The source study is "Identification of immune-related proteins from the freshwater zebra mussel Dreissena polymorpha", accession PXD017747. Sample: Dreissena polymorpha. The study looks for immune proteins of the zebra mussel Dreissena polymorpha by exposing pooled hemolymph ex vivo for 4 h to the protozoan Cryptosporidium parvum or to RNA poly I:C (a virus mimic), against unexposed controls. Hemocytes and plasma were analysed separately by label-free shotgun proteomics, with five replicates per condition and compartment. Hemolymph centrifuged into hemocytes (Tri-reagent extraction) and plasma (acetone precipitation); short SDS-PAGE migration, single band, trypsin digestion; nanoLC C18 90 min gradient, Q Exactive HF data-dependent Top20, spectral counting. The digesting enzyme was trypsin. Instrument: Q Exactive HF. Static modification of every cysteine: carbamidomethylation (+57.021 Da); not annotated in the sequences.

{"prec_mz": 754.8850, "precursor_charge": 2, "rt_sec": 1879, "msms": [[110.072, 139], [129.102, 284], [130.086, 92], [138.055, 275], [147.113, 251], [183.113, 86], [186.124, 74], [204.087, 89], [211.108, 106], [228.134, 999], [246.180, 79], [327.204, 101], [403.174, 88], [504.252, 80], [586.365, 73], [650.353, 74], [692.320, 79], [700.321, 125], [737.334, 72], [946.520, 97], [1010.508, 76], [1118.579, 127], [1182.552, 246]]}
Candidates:
* LNVGDSSSVKM[Oxidation]EVK	0.90
Molecular formula: C62H109N17O24S | Share of listed intensity explained: 67% | Measured neutral mass: 1507.755 Da | Order not shown by the fragments: L1-N2, G4-D5, S6-V9, K10-E12
Annotated peaks:
ion	m/z
y1-H2O	129.102
y1-NH3	130.086
y1	147.113
b2-NH3	211.108
b2	228.134
y2	246.180
b3	327.204
y4-H2O	504.252
y5	650.353
y9-CH4SO	946.520
y9	1010.508
y11	1182.552